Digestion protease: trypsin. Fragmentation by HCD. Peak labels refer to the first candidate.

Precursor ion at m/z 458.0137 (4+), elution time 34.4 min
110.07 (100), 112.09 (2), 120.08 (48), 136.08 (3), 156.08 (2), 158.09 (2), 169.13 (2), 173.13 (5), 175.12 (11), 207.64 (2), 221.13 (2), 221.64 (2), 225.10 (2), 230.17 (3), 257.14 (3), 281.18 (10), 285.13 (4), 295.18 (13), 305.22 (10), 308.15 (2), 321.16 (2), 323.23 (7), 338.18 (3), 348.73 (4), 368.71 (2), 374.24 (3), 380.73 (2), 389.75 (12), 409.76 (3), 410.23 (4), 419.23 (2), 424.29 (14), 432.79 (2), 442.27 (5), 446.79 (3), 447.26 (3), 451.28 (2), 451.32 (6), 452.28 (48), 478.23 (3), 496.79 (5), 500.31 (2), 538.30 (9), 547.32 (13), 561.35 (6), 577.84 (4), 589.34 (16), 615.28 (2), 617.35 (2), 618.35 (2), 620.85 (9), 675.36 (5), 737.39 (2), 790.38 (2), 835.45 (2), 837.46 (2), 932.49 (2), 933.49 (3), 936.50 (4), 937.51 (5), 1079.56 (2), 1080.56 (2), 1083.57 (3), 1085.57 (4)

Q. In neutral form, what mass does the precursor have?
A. That works out to 1828.026 Da: (m/z − 1.00728) × 4.

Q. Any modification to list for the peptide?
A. Reportable modification: yes; a TMTpro tag on the N-terminus and a TMTpro tag on K9.

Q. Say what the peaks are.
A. 175.12 (y(1) +R), 389.75 (y(4)^2 +GNK[+304.2071]), 447.26 (y(5)^2 +D), 496.79 (y(6)^2 +V), 547.32 (y(7)^2 +T), 620.85 (y(8)^2 +F), 452.28 (b(1) +[+304.2071]-F), 589.34 (b(2) +H), 295.18 (b(2)^2), 368.71 (b(3)^2 +F), 837.46 (b(4) +T), 419.23 (b(4)^2), 158.09 (y(1)-NH3), 410.23 (b(4)-H2O^2), 424.29 (a(1)), 561.35 (a(2)), 257.14 (internal HF-CO), 285.13 (internal HF), 110.07 (imm. H), 112.09 (imm. R-NH3), 120.08 (imm. F), 305.22 (cleaved tag)

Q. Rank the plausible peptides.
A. {"[+304.2071]-FHFTVDGNK[+304.2071]R": 0.99}

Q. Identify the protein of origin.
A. Succinate dehydrogenase [ubiquinone] flavoprotein subunit, mitochondrial (SDHA, P31040), residues 33 to 42.

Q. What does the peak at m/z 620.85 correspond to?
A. m/z 620.85 is y(8)^2: the last 8 residues (FTVDGNKR), charge 2+.

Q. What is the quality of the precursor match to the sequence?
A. Theoretical m/z = 458.0133, thus error = +0.9 ppm.

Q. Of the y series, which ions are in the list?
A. y1, y4, y5, y6, y7 and y8.